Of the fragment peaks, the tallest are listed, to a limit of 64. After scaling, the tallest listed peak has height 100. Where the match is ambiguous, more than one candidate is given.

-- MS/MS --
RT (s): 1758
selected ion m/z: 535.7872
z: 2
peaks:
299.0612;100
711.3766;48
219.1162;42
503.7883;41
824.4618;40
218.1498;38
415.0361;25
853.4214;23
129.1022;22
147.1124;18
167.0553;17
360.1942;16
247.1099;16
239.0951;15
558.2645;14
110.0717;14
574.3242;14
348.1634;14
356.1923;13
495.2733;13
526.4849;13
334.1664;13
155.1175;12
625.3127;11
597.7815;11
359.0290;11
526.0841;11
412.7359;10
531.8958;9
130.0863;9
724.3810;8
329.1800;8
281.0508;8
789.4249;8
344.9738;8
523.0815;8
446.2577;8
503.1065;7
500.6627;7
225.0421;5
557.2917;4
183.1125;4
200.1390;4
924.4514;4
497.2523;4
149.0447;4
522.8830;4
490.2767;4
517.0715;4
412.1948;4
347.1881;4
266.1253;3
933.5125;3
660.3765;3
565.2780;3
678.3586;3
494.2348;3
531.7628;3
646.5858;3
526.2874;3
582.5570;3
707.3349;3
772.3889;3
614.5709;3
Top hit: M[Oxidation]VIHQVEAK
Certainty: 99%
Competing matches: none
Modified residues: oxidation on M1
Calculated monoisotopic mass: 1069.5590 Da
Residues whose order the peaks leave open: M1-V2
Assignments: 110.0717 is imm(H), 129.1022 is y1-H2O, 130.0863 is y1-NH3, 147.1124 is y1, 183.1125 is b2-CH4SO, 200.1390 is y2-H2O, 218.1498 is y2, 219.1162 is a2, 247.1099 is b2, 266.1253 is internal HQ, 329.1800 is y3-H2O, 347.1881 is y3, 356.1923 is y6++, 360.1942 is b3, 412.7359 is y7++, 446.2577 is y4, 494.2348 is internal HQVE, 497.2523 is b4, 503.7883 is precursor-CH4SO++, 557.2917 is y5-NH3, 574.3242 is y5, 625.3127 is b5, 660.3765 is b6-CH4SO, 711.3766 is y6, 724.3810 is b6, 789.4249 is b7-CH4SO, 824.4618 is y7, 853.4214 is b7, 924.4514 is b8

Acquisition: The sample derives from Homo sapiens. Tandem mass spectra were obtained by HCD.